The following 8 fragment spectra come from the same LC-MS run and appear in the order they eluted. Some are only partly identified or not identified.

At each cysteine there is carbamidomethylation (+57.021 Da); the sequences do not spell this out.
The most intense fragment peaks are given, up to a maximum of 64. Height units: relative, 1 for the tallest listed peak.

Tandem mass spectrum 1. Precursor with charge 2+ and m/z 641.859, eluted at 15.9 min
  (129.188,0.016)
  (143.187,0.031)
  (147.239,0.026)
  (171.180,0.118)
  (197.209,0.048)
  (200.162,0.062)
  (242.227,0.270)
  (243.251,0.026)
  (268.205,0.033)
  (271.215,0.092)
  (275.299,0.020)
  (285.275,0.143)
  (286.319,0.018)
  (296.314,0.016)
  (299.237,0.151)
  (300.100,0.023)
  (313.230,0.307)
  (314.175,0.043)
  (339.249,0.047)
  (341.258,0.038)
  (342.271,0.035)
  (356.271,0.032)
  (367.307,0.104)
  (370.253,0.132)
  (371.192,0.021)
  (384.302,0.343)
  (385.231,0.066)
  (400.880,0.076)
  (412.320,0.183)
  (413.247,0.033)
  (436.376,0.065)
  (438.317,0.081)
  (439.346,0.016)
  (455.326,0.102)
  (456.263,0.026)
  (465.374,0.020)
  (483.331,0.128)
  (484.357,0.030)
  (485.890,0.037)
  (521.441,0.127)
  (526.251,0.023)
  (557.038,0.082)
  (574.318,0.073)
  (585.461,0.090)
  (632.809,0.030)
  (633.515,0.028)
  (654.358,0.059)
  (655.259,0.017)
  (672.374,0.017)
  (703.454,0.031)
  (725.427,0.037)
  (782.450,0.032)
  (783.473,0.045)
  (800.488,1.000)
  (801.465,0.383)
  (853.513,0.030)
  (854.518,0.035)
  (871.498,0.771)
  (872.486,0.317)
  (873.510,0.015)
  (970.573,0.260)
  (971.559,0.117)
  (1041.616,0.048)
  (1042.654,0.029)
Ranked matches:
1. LGAAVAPEGNQKK | weak
Fragment annotation: none made

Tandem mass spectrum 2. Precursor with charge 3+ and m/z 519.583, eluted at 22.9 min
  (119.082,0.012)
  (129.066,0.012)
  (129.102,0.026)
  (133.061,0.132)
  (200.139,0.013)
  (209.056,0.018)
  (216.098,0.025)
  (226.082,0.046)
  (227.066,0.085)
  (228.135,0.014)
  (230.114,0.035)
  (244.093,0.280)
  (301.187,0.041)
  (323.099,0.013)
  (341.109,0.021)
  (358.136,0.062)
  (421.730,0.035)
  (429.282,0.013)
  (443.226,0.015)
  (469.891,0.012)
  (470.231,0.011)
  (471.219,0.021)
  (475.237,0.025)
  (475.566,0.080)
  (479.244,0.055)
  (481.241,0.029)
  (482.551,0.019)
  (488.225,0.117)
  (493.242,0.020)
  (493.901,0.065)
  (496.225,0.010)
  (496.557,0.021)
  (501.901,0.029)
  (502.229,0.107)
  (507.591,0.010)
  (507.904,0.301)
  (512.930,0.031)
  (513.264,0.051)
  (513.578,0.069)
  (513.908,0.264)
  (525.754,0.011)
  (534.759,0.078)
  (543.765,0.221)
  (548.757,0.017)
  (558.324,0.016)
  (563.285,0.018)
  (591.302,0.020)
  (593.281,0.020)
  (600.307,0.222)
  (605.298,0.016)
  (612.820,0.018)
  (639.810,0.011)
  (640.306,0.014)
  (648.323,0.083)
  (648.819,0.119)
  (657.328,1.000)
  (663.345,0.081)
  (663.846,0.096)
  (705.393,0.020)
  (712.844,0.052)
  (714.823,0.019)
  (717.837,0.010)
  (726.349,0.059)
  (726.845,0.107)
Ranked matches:
1. DQNIEDHFEKPGK | very strong
Fragment annotation:
301.187 → y3
429.282 → y4
558.324 → y5
705.393 → y6
421.730 → y7 2+
479.244 → y8 2+
543.765 → y9 2+
600.307 → y10 2+
657.328 → y11 2+
481.241 → y12 3+
244.093 → b2
358.136 → b3
471.219 → b4
129.102 → y1-H2O
534.759 → y9-H2O 2+
591.302 → y10-H2O 2+
648.323 → y11-H2O 2+
648.819 → y11-NH3 2+
712.844 → y12-NH3 2+
226.082 → b2-H2O
227.066 → b2-NH3
341.109 → b3-NH3
216.098 → a2
443.226 → a4
513.578 → precursor-H2O 3+
513.908 → precursor-NH3 3+
200.139 → internal NI-CO
228.135 → internal NI

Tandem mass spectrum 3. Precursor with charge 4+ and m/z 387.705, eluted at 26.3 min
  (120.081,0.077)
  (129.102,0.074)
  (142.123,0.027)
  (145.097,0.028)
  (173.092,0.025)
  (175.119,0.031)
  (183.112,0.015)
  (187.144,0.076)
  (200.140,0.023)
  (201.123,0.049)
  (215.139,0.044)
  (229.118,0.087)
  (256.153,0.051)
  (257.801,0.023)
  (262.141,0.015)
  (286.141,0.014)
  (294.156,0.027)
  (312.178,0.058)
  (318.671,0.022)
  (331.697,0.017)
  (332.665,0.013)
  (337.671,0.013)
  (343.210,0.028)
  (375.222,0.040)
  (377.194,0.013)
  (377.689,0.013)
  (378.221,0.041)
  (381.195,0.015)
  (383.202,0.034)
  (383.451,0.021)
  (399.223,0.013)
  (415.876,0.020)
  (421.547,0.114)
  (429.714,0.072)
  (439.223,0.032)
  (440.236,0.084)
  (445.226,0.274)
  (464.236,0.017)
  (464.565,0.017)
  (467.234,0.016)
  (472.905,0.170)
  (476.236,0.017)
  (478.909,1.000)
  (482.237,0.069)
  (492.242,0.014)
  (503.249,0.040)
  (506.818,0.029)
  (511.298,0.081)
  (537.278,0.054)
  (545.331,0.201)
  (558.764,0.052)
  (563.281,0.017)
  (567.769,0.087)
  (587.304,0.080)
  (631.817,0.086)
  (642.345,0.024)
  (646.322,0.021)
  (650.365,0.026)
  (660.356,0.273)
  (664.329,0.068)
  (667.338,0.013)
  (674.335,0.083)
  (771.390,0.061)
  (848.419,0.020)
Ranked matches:
1. ITAKEFSPSFQHR | very strong
Fragment annotation:
175.119 → y1
312.178 → y2
440.236 → y3
587.304 → y4
294.156 → y4 2+
674.335 → y5
337.671 → y5 2+
771.390 → y6
257.801 → y6 3+
429.714 → y7 2+
503.249 → y8 2+
567.769 → y9 2+
631.817 → y10 2+
421.547 → y10 3+
667.338 → y11 2+
445.226 → y11 3+
478.909 → y12 3+
215.139 → b2
377.194 → y6-H2O 2+
377.689 → y6-NH3 2+
558.764 → y9-H2O 2+
187.144 → a2
383.202 → precursor-H2O 4+
383.451 → precursor-NH3 4+
145.097 → internal TA-CO
173.092 → internal TA
200.140 → internal AK
492.242 → internal KEFS
120.081 → F immonium

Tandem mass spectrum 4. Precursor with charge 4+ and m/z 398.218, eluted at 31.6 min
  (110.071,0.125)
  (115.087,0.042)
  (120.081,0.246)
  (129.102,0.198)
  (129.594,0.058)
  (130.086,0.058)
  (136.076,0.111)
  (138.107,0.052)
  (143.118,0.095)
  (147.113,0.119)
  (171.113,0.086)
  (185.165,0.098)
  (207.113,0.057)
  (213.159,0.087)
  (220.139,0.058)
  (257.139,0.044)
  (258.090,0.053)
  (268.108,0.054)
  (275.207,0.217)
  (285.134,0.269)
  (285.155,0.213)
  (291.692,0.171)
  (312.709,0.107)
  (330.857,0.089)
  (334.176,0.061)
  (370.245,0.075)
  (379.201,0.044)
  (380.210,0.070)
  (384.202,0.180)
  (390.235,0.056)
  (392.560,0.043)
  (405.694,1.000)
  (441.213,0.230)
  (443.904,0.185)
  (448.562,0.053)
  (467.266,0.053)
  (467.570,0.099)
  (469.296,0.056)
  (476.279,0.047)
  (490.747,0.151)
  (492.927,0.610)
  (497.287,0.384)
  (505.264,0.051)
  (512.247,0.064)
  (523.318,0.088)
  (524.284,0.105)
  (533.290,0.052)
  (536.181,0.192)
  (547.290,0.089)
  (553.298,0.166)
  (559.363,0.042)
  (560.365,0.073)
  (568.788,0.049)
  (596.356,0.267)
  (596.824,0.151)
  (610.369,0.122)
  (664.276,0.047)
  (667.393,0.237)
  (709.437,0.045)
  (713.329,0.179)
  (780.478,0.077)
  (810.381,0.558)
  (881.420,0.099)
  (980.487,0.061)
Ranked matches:
1. IFHVIVAPCYDKK | very strong
Fragment annotation:
147.113 → y1
275.207 → y2
138.107 → y2 2+
390.235 → y3
553.298 → y4
713.329 → y5
810.381 → y6
405.694 → y6 2+
881.420 → y7
441.213 → y7 2+
980.487 → y8
490.747 → y8 2+
547.290 → y9 2+
596.824 → y10 2+
443.904 → y11 3+
492.927 → y12 3+
497.287 → b4
610.369 → b5
709.437 → b6
780.478 → b7
129.102 → y1-H2O
130.086 → y1-NH3
129.594 → y2-NH3 2+
380.210 → b3-H2O
143.118 → internal VA-CO
171.113 → internal VA
185.165 → internal VI-CO
213.159 → internal VI
257.139 → internal FH-CO
258.090 → internal PC
285.134 → internal FH
384.202 → internal FHV
536.181 → internal PCYD
664.276 → internal PCYDK
110.071 → H immonium
120.081 → F immonium
136.076 → Y immonium

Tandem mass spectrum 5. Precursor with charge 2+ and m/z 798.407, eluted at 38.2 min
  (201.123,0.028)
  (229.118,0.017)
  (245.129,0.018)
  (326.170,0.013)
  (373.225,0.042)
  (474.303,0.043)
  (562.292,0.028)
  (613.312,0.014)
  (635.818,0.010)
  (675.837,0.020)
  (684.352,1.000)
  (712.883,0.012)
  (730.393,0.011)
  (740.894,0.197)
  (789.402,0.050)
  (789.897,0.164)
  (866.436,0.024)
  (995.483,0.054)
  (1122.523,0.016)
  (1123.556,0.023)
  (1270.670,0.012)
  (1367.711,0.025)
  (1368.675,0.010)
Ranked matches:
1. DIPFKENYDVLSR | very strong
Fragment annotation:
474.303 → y4
866.436 → y7
995.483 → y8
1123.556 → y9
562.292 → y9 2+
635.818 → y10 2+
1367.711 → y11
684.352 → y11 2+
740.894 → y12 2+
229.118 → b2
326.170 → b3
1122.523 → b9
245.129 → y2-NH3
675.837 → y11-NH3 2+
201.123 → a2
789.402 → precursor-H2O 2+
789.897 → precursor-NH3 2+
373.225 → internal PFK

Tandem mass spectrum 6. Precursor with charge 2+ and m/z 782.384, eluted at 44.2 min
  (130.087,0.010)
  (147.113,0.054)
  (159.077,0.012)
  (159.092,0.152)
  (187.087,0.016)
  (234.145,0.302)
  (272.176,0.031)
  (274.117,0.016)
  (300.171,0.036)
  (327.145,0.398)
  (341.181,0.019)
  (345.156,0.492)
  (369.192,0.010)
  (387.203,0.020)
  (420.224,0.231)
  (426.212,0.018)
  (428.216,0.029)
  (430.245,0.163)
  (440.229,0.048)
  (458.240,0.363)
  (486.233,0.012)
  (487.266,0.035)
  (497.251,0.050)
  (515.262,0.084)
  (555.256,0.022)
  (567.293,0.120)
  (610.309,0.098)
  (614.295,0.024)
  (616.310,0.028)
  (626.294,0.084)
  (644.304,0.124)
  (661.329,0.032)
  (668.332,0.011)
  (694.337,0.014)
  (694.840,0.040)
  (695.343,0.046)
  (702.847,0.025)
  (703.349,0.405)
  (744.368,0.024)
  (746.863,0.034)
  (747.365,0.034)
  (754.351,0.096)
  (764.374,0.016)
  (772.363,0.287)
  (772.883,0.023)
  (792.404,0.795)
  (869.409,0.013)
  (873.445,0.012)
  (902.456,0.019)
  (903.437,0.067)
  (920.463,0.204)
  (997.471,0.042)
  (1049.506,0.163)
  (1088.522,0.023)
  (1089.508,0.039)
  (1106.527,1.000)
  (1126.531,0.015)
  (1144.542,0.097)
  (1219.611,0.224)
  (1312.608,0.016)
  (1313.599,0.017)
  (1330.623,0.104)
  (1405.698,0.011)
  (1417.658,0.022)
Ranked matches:
1. ASWLGEQPQFWSK | very strong
Fragment annotation:
147.113 → y1
234.145 → y2
420.224 → y3
567.293 → y4
792.404 → y6
920.463 → y7
1049.506 → y8
1106.527 → y9
1219.611 → y10
610.309 → y10 2+
1405.698 → y11
703.349 → y11 2+
746.863 → y12 2+
159.077 → b2
345.156 → b3
458.240 → b4
515.262 → b5
644.304 → b6
772.363 → b7
869.409 → b8
997.471 → b9
1144.542 → b10
1330.623 → b11
1417.658 → b12
130.087 → y1-NH3
902.456 → y7-H2O
903.437 → y7-NH3
1088.522 → y9-H2O
1089.508 → y9-NH3
694.337 → y11-H2O 2+
694.840 → y11-NH3 2+
327.145 → b3-H2O
440.229 → b4-H2O
497.251 → b5-H2O
626.294 → b6-H2O
754.351 → b7-H2O
1126.531 → b10-H2O
1312.608 → b11-H2O
1313.599 → b11-NH3
430.245 → a4
487.266 → a5
616.310 → a6
744.368 → a7
272.176 → internal WL-CO
274.117 → internal SW
300.171 → internal WL
369.192 → internal SWL-H2O
387.203 → internal SWL
428.216 → internal LGEQ
486.233 → internal WLGE
159.092 → W immonium
695.343 → y11-NH3 2+ isotope
747.365 → y12 2+ isotope

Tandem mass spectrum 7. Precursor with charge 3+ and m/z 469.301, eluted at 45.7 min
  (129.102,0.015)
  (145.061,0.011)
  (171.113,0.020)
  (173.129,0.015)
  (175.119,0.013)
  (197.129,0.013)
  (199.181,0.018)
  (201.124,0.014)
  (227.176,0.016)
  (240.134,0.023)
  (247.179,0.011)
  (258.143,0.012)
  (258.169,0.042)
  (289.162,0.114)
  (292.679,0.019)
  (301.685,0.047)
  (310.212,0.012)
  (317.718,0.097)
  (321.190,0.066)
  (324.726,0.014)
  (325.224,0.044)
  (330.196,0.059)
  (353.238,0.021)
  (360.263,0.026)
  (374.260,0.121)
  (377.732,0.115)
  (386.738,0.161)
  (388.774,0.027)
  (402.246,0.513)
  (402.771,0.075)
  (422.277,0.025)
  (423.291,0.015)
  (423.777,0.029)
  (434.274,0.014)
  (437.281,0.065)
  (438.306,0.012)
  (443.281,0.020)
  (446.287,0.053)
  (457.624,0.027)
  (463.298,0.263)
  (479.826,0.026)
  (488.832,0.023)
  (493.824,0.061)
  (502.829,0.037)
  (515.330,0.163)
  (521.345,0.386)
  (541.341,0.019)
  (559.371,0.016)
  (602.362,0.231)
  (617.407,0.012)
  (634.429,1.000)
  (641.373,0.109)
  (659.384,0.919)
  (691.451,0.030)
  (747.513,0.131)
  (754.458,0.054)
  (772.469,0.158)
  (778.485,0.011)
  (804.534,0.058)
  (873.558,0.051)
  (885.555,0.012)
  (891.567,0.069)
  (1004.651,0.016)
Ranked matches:
1. KPVPVLLGSLLNR | very strong
Fragment annotation:
175.119 → y1
289.162 → y2
402.246 → y3
515.330 → y4
258.169 → y4 2+
602.362 → y5
301.685 → y5 2+
659.384 → y6
330.196 → y6 2+
772.469 → y7
386.738 → y7 2+
885.555 → y8
443.281 → y8 2+
541.341 → y10 2+
325.224 → b3
422.277 → b4
521.345 → b5
634.429 → b6
317.718 → b6 2+
747.513 → b7
374.260 → b7 2+
804.534 → b8
402.771 → b8 2+
891.567 → b9
446.287 → b9 2+
1004.651 → b10
502.829 → b10 2+
559.371 → b11 2+
292.679 → y5-H2O 2+
641.373 → y6-H2O
321.190 → y6-H2O 2+
754.458 → y7-H2O
377.732 → y7-H2O 2+
434.274 → y8-H2O 2+
617.407 → b6-NH3
873.558 → b9-H2O
437.281 → b9-H2O 2+
493.824 → b10-H2O 2+
463.298 → precursor-H2O 3+
145.061 → internal GS
171.113 → internal LG
173.129 → internal SL-CO
197.129 → internal PV
199.181 → internal LL-CO
201.124 → internal SL
227.176 → internal LL
240.134 → internal LGS-H2O
258.143 → internal LGS
310.212 → internal PVL

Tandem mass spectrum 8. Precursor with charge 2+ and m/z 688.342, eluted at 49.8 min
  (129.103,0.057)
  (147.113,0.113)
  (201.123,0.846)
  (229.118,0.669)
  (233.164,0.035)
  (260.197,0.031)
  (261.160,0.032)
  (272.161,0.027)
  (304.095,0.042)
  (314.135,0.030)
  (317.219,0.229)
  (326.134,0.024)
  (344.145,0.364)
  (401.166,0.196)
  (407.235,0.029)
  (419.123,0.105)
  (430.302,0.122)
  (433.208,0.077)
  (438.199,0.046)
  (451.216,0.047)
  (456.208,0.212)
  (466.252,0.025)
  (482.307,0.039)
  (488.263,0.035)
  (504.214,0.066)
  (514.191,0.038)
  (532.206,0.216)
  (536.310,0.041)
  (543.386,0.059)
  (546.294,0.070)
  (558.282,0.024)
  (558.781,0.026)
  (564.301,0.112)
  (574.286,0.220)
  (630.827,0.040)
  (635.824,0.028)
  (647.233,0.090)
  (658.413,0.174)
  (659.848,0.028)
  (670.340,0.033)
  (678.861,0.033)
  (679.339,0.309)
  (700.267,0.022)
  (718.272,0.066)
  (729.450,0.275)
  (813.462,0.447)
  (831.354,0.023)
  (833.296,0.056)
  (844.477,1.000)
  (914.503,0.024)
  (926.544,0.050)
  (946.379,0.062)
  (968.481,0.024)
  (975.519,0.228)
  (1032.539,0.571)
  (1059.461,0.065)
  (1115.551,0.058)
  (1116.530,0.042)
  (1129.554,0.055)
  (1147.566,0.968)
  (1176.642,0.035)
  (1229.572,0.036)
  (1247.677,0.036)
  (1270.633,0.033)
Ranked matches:
1. DLDGMDADILGLK | very strong
Fragment annotation:
147.113 → y1
260.197 → y2
317.219 → y3
430.302 → y4
543.386 → y5
658.413 → y6
729.450 → y7
844.477 → y8
975.519 → y9
488.263 → y9 2+
1032.539 → y10
1147.566 → y11
574.286 → y11 2+
630.827 → y12 2+
229.118 → b2
344.145 → b3
401.166 → b4
532.206 → b5
647.233 → b6
718.272 → b7
833.296 → b8
946.379 → b9
1059.461 → b10
1229.572 → b12
129.103 → y1-H2O
1129.554 → y11-H2O
326.134 → b3-H2O
514.191 → b5-H2O
700.267 → b7-H2O
201.123 → a2
504.214 → a5
679.339 → precursor-H2O 2+
304.095 → internal DGM
419.123 → internal DGMD

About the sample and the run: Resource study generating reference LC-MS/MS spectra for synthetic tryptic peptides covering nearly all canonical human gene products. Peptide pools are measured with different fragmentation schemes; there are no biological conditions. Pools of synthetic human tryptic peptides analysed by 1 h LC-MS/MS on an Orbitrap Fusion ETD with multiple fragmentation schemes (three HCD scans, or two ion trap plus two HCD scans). Sample conditions: run type: standard. Method used for fragmentation: HCD. Origin: chemical peptide synthesis.